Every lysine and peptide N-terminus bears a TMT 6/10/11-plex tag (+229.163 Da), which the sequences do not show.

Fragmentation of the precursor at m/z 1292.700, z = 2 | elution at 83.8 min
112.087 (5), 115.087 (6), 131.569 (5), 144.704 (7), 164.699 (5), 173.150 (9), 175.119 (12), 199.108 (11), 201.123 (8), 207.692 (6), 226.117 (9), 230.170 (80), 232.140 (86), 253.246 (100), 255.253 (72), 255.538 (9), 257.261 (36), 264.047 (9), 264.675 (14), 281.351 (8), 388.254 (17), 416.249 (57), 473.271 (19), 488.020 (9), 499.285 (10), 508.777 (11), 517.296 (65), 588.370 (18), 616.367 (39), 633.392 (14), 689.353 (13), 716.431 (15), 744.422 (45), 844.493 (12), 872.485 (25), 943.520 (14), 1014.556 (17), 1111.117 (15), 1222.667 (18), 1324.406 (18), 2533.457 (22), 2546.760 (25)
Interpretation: WTVQQAAELSVAAPTIAASLDGR, very likely
Elemental formula: C111[13C]4H187N30[15N]O36
Bond coverage: 10 of 22
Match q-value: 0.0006
Source protein: 6-phosphogluconate dehydrogenase, decarboxylating (KIW84_070766, A0A9D4VGJ8)
Residues: 271-293
Taxon: Pisum sativum
Precursor neutral mass: 2583.385 Da
Stretches of unproven order: E8-I16, A17-D21
What each peak is: 112.087 -> imm. R-NH3, 175.119 -> y1, 199.108 -> int(PT), 201.123 -> int(TV), 230.170 -> whole tag, 232.140 -> y2, 388.254 -> a1, 416.249 -> b1, 499.285 -> b2-H2O, 517.296 -> b2, 588.370 -> a3, 616.367 -> b3, 689.353 -> y7, 716.431 -> a4, 744.422 -> b4, 844.493 -> a5, 872.485 -> b5, 943.520 -> b6, 1014.556 -> b7

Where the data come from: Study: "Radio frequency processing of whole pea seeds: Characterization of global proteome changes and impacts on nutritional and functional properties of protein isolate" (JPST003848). The sample comes from Lathyrus oleraceus subsp. oleraceus. Recorded for this sample: material: seed protein isolate. The digestion used trypsin. The instrument in this experiment was Q Exactive.